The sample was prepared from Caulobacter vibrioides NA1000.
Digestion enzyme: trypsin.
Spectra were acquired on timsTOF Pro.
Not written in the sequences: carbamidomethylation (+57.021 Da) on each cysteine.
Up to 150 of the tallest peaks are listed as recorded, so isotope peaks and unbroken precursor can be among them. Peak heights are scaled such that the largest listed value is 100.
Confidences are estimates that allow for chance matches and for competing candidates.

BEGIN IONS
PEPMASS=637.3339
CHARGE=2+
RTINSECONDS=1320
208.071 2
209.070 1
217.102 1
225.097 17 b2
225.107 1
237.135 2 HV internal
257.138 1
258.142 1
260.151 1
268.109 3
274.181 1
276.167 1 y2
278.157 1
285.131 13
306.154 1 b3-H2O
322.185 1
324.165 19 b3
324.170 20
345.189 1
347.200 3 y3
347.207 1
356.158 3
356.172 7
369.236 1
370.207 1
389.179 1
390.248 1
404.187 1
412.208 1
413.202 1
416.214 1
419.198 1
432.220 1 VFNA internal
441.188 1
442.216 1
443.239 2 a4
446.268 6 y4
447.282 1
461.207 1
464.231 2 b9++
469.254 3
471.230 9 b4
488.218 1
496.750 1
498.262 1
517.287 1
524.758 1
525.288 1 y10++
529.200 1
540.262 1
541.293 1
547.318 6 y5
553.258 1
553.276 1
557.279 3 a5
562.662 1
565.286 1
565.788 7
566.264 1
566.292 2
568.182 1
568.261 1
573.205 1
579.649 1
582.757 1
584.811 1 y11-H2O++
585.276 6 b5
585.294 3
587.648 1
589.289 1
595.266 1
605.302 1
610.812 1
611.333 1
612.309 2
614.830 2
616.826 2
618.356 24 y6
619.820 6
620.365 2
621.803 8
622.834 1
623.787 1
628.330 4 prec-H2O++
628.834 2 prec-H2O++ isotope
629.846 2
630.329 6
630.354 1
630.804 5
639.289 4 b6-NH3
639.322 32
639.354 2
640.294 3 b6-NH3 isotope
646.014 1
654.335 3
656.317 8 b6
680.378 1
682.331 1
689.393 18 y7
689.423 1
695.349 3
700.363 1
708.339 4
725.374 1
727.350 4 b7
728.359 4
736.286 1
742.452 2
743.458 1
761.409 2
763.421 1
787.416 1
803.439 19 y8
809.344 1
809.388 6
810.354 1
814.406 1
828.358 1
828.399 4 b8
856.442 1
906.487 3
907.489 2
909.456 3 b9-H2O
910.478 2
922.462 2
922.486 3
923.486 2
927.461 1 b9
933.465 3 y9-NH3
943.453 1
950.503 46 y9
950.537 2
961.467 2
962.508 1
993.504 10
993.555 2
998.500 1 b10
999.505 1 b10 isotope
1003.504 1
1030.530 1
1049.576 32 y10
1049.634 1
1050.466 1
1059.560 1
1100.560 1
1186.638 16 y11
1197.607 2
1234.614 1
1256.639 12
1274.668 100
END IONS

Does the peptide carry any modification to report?
No, there is none to report.

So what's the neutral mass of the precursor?
The calculation (m/z − 1.00728) × 2 returns 1272.653 Da.

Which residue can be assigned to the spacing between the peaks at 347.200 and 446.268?
It works out to 99.068, which fits valine (V) (residue mass 99.068).

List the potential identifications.
- SHVFNAATVATR: secure